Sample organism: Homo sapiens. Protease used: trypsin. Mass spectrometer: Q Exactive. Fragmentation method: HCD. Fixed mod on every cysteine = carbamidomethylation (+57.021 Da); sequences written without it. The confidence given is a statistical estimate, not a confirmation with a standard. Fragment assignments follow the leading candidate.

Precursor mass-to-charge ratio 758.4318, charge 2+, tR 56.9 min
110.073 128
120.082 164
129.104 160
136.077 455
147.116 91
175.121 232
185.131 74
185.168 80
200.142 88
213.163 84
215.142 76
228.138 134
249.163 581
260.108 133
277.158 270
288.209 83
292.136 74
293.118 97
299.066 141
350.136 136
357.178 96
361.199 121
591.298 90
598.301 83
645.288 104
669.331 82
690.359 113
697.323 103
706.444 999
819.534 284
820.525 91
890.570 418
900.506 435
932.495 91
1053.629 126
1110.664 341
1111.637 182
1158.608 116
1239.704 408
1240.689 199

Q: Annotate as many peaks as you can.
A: y1 +R 175.12; y2 +L 288.21; y6 706.44; y7 +L 819.53; y8 +A 890.57; y9 +Y 1053.63; y10 +G 1110.66; y11 +E 1239.70; b2 +IY 277.16; b6 697.32; a2 249.16; a6 669.33; AL internal 185.13; GYA internal 292.14; YE internal 293.12; immonium H 110.07; immonium Y 136.08

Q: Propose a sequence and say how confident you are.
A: IYEGYALPHAILR
Confidence in the match: very strong

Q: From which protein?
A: Actin, cytoplasmic 2 (ACTG1, P63261), residues 165 to 177; the same sequence is also encoded elsewhere (other genes: 2).